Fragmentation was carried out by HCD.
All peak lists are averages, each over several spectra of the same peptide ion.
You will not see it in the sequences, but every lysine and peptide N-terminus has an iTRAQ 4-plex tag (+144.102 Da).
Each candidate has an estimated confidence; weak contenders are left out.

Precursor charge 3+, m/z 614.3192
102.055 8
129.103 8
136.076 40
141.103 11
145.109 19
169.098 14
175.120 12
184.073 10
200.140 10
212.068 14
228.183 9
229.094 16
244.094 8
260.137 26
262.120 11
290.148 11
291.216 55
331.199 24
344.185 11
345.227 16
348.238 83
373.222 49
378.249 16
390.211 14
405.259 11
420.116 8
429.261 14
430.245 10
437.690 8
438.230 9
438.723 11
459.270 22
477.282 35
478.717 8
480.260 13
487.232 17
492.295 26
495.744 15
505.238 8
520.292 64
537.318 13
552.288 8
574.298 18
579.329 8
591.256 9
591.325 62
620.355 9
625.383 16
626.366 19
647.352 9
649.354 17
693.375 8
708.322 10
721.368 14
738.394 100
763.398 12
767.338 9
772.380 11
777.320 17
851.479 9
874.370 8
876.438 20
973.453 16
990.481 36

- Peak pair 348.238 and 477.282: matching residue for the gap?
  Spacing 129.044 -> glutamate (E), residue mass 129.043.

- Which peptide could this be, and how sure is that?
  DIFQNNNIFNEGK - 99%

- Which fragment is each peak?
  738.39 = y5, 348.24 = y2, 520.29 = b3, 591.33 = y4, 291.22 = y1, 373.22 = b2, 990.48 = b7, 477.28 = y3, 492.30 = a3, 260.14 = b1, 459.27 = y3-H2O, 876.44 = b6, 145.11 = cleaved tag, 574.30 = y4-NH3, 229.09 = int. NN, 973.45 = b7-NH3, 345.23 = a2, 721.37 = y5-NH3, 262.12 = int. FN, 851.48 = y6, 102.06 = imm(E), 244.09 = int. NE